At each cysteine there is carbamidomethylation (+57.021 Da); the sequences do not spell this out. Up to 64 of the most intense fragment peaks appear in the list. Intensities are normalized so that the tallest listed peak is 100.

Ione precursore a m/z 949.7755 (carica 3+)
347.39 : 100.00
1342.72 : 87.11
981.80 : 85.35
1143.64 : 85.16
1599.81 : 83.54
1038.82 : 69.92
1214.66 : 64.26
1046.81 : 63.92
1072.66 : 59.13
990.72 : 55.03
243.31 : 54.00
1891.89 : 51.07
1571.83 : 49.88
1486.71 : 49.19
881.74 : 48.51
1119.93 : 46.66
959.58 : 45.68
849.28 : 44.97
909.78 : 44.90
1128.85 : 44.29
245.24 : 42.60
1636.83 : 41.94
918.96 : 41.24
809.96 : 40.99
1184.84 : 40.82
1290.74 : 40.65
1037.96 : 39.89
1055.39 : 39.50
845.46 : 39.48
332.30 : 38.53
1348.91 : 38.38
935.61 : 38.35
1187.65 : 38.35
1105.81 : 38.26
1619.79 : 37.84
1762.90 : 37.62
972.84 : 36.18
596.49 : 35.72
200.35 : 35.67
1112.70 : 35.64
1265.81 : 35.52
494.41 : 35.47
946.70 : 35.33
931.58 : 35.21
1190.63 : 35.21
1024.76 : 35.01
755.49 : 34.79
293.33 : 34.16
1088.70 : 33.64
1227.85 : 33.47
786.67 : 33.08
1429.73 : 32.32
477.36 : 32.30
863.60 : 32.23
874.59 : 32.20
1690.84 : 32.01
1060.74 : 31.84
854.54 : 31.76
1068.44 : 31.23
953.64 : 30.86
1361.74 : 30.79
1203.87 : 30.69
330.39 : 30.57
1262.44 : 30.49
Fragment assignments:
  755.49 y6
  494.41 b4
  1636.83 b14
  854.54 b15++
  990.72 b18++
  1046.81 b19++
  1128.85 b20++ or y20++
Best hit: QAFFPDEGEFQRLAAQSGLYESDEL
How sure: 90%
Other candidates: none in contention
Chemical formula: C127H183N31O44 | Calculated monoisotopic mass: 2846.3035 Da | Precursor mass error: +0.4 ppm | Share of listed intensity explained: 11% | Bonds covered: 5 of 24 | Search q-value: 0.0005 | Protein: Myotilin isoform X1 (MYOT, A0ABM5FLE2) | Position in protein: 614-638 | Organism: Pogona vitticeps | Observed mass: 2846.305 Da

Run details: Biological source: Pogona vitticeps. Proteins were cut into peptides with trypsin. Data acquired on Orbitrap Fusion Lumos. Low-resolution MS/MS; allow 0.5 m/z on fragment masses.